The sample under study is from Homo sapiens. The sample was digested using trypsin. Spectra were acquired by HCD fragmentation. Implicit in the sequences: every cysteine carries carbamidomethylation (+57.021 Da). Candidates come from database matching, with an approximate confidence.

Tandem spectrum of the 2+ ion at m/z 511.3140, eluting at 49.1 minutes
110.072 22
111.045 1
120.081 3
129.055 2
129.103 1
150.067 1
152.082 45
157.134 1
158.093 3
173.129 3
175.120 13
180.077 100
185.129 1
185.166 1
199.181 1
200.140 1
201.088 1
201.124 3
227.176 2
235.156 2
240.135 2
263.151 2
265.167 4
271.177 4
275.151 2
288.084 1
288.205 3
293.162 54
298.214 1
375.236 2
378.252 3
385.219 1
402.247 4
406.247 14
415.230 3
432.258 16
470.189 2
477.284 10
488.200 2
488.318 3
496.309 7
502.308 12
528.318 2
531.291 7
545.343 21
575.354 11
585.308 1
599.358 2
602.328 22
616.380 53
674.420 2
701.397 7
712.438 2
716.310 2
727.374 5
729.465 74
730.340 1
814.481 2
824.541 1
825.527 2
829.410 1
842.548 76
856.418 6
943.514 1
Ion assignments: 110.072 imm(H) | 152.082 a1+ | 157.134 int(LA-CO) | 158.093 y1-NH3+ | 175.120 y1+ | 180.077 b1+ | 185.129 int(LA) | 199.181 int(LL-CO) | 227.176 int(LL) | 265.167 a2+ | 271.177 y2-NH3+ | 275.151 b2-H2O+ | 288.205 y2+ | 293.162 b2+ | 298.214 int(LLA) | 375.236 y3+ | 378.252 a3+ | 406.247 b3+ | 415.230 y4-NH3+ | 432.258 y4+ | 477.284 b4+ | 502.308 precursor-H2O++ | 528.318 y5-NH3+ | 545.343 y5+ | 599.358 y6-NH3+ | 616.380 y6+ | 712.438 y7-NH3+ | 729.465 y7+ | 824.541 y8-H2O+ | 825.527 y8-NH3+ | 842.548 y8+
Match: [Acetyl]-HLLALGSLR - 99%
Elemental formula: C46H80N14O12
Share of listed intensity explained: 83%
Cleavages seen: 8 of 8
Source protein: F-box/LRR-repeat protein 16 (FBXL16, Q8N461)
Probable second peptide in the scan: VTDDGVELVAENLR, 3+, precursor 510.60. Ions: 201.124 b2+ | 402.247 y3+ | 488.200 b5+ | 531.291 y4+ | 602.328 y5+ | 701.397 y6+ | 716.310 b7+ | 814.481 y7+